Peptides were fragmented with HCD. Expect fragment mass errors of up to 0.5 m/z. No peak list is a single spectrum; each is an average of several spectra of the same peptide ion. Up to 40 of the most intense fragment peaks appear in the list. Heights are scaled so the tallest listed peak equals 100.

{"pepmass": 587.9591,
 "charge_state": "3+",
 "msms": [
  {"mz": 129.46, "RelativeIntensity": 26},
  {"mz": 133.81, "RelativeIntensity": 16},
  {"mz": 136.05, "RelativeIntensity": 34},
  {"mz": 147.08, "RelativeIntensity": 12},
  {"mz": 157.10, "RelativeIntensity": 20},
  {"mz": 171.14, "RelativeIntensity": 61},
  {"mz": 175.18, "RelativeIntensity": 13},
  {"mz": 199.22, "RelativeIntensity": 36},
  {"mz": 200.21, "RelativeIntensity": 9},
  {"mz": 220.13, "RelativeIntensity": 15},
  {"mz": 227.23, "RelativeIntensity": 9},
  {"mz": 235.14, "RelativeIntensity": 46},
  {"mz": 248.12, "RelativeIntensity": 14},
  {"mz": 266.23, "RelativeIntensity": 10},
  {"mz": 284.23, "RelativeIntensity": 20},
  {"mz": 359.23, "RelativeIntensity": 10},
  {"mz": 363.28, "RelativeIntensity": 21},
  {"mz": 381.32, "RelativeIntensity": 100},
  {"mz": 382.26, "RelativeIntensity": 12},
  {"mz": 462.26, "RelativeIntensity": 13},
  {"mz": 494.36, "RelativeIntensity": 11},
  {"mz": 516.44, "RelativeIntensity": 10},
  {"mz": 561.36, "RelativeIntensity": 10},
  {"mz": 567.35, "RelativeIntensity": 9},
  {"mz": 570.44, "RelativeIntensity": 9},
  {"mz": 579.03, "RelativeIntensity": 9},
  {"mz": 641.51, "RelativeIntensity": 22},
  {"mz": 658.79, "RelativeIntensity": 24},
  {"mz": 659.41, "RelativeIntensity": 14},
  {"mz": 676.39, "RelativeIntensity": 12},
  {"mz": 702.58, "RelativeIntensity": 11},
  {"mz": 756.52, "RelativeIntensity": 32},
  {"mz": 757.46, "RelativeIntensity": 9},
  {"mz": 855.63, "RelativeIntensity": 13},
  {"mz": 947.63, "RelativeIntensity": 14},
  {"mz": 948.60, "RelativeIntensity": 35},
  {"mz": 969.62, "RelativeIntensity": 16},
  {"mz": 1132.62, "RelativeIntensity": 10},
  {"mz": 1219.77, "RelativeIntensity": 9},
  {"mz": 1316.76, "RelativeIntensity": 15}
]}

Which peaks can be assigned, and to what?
[(147.08, "y1 +K"), (284.23, "y2 +H"), (381.32, "y3 +P"), (494.36, "y4 +I"), (641.51, "y5 +F"), (756.52, "y6 +D"), (855.63, "y7 +V"), (969.62, "y8 +N"), (1132.62, "y9 +Y"), (1219.77, "y10 +S"), (1316.76, "y11 +P"), (658.79, "y11 2+"), (702.58, "y12 2+ +S"), (199.22, "b2 +VV"), (359.23, "b3 +C[+57.0215]"), (561.36, "b10 2+"), (266.23, "y2-H2O"), (363.28, "y3-H2O"), (171.14, "a2"), (136.05, "imm Y"), (382.26, "y3 iso1"), (757.46, "y6 iso1")]

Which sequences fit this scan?
VVC[+57.0215]SPSYNVDFIPHK
Assignment confidence: firm
Alternative assignments: none in contention

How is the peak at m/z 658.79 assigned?
The ion observed at m/z 658.79 is y11 2+. It represents the last 11 residues (PSYNVDFIPHK), charge 2+.

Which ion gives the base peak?
m/z: 381.32 | Ion: y3 | Description: the last 3 residues (PHK), charge 1+

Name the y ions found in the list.
y1, y2, y3, y4, y5, y6, y7, y8, y9, y10, y11 and y12.